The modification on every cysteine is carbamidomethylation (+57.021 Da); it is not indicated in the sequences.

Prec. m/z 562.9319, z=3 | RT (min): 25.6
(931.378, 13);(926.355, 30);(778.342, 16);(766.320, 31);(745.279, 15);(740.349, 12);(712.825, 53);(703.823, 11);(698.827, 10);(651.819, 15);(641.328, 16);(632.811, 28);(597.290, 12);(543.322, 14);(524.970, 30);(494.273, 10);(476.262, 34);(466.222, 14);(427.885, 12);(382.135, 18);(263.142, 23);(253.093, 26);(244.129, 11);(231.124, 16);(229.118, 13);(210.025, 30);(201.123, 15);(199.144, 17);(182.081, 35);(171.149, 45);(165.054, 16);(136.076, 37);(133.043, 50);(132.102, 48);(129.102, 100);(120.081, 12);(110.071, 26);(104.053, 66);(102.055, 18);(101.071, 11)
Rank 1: VEKHPEKESEACML [90%]
Modified residues: only the fixed ones | Molecular formula: C70H115N19O25S2 | Calculated mass: 1685.7753 Da | Precursor error: -0.8 ppm | Protein match: Protein mono-ADP-ribosyltransferase PARP4 (PARP4, Q9UKK3) | Taxon: Homo sapiens | Measured neutral mass: 1685.774 Da | Order not fixed by the main ion series: V1-E2, K3-H4, P5-E10
Peak identities: 132.10 y1; 263.14 y2; 229.12 b2; 494.27 b4; 597.29 b10++; 632.81 b11++; 712.83 b12++; 778.34 b13++; 476.26 b4-H2O; 703.82 b12-H2O++; 201.12 a2; 102.06 immonium E; 104.05 immonium M; 110.07 immonium H; 133.04 immonium C(cam)

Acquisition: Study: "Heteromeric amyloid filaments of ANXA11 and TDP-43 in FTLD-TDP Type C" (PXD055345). The origin of the sample is Homo sapiens. Conditions of this sample: material: prefrontal cortex, sarkosyl-insoluble filament extract; clinical group: FTLD-TDP type C; extract: sarkosyl-insoluble, chymotrypsin digest; fraction: 1. Proteins were cut into peptides with chymotrypsin. Mass spectrometer Q Exactive Plus, fragmentation HCD.